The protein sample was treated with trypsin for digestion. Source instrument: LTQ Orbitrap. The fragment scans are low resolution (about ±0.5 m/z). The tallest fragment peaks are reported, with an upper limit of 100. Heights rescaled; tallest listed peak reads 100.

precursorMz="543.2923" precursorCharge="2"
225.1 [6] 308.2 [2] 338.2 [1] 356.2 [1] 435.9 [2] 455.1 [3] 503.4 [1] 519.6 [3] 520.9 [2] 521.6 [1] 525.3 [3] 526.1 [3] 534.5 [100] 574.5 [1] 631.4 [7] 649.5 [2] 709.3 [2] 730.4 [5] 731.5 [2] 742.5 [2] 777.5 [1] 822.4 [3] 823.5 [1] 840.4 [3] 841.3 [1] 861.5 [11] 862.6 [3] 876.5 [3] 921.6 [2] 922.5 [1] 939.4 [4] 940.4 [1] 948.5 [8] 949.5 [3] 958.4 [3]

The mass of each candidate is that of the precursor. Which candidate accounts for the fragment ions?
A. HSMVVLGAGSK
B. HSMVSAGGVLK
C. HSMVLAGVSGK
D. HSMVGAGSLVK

Option D. b and y ions matched in the spectrum: 8 for A, 8 for B, 8 for C and 11 for D.

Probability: 99%
Fragment annotation: 631.4 y7; 730.4 y8; 861.5 y9; 948.5 y10; 225.1 b2; 455.1 b4; 840.4 b9; 939.4 b10; 709.3 b8-H2O; 822.4 b9-H2O; 534.5 precursor-H2O(2+); 731.5 y8+i; 823.5 b9-H2O+i; 841.3 b9+i; 862.6 y9+i; 940.4 b10+i; 949.5 y10+i